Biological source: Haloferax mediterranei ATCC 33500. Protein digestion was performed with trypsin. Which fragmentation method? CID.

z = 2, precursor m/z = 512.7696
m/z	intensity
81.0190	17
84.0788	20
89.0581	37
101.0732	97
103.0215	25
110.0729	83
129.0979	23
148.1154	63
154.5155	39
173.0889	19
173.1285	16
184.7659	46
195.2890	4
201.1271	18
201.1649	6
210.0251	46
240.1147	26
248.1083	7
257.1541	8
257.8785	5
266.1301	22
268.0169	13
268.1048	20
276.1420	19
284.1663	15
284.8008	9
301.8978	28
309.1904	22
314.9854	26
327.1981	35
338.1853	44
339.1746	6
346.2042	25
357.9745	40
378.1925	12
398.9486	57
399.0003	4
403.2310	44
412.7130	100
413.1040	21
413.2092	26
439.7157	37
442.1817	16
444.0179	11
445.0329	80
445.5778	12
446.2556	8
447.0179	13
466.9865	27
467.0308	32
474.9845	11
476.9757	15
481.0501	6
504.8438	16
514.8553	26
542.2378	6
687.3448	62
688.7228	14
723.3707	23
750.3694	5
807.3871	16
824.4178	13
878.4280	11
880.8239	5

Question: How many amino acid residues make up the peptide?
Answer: The peptide is 9 residues long.

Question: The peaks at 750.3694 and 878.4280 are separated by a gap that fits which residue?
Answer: A residue mass of 128.0586, that of glutamine (Q), matches the observed gap of 128.0586.

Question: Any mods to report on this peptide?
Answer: None to report.

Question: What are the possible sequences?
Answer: TVHFHGAQK, 90%

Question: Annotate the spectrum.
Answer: Imm-H (110.0729); a2 (173.1285); b2 (201.1271); b3 (338.1853); y3 (346.2042); y4 (403.2310); y7^2+ (412.7130); b8^2+ (439.7157); y6 (687.3448); b7 (750.3694); y7-NH3 (807.3871); y7 (824.4178); b8 (878.4280)

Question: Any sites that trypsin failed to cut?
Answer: The peptide contains none.